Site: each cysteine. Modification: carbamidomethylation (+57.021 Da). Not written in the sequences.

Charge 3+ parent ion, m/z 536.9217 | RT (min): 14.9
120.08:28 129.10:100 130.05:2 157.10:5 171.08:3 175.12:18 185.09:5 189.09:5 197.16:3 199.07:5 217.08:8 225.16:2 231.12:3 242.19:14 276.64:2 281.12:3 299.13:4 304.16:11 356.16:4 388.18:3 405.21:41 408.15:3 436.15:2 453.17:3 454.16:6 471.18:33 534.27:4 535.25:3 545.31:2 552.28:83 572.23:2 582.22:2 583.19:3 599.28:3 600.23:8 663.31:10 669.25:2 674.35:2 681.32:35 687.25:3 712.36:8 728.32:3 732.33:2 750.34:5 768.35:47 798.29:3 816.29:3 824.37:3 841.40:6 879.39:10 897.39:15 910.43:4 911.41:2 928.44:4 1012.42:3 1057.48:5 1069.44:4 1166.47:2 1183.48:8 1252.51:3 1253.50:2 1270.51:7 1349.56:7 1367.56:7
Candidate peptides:
- LKPSNGDESEFTQ[Deamidated]R - 0.95
Chemical formula: C67H105N19O27; Monoisotopic mass: 1607.7427 Da; Precursor error: +0.3 ppm; Intensity explained: 76%; Cleavages seen: 12 of 13; Species: Sordaria macrospora; Observed mass: 1607.743 Da
Assigned peaks:
120.08:28[imm F] 129.10:100[?] 130.05:2[?] 157.10:5[int PS-CO] 171.08:3[?] 175.12:18[y1] 185.09:5[int PS] 189.09:5[int ES-CO] 197.16:3[?] 199.07:5[int ES-H2O] 217.08:8[int ES] 225.16:2[b2-NH3] 231.12:3[?] 242.19:14[b2] 276.64:2[y4++] 281.12:3[int PSN-H2O] 299.13:4[int PSN] 304.16:11[y2] 356.16:4[int PSNG] 388.18:3[y3-NH3] 405.21:41[y3] 408.15:3[?] 436.15:2[?] 453.17:3[?] 454.16:6[?] 471.18:33[int PSNGD] 534.27:4[y4-H2O] 535.25:3[y4-NH3] 545.31:2[?] 552.28:83[y4] 572.23:2[?] 582.22:2[?] 583.19:3[?] 599.28:3[?] 600.23:8[int PSNGDE] 663.31:10[y5-H2O] 669.25:2[?] 674.35:2[?] 681.32:35[y5] 687.25:3[?] 712.36:8[b7] 728.32:3[?] 732.33:2[?] 750.34:5[y6-H2O] 768.35:47[y6] 798.29:3[?] 816.29:3[?] 824.37:3[b8-NH3] 841.40:6[b8] 879.39:10[y7-H2O] 897.39:15[y7] 910.43:4[b9-H2O] 911.41:2[b9-NH3] 928.44:4[b9] 1012.42:3[y8] 1057.48:5[b10] 1069.44:4[y9] 1166.47:2[y10-NH3] 1183.48:8[y10] 1252.51:3[y11-H2O] 1253.50:2[y11-NH3] 1270.51:7[y11] 1349.56:7[y12-H2O] 1367.56:7[y12]

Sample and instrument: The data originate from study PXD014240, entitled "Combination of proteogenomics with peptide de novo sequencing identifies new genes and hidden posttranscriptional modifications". The sample under study is from Sordaria macrospora. Conditions of this sample: strain: R19027 (wild type); genotype: wild type; genome: PRJNA391581; material: mycelium; time: 7 days; medium: BMM liquid medium; method: trypsin digestion, pH 8. Peptides were produced with trypsin as the protease.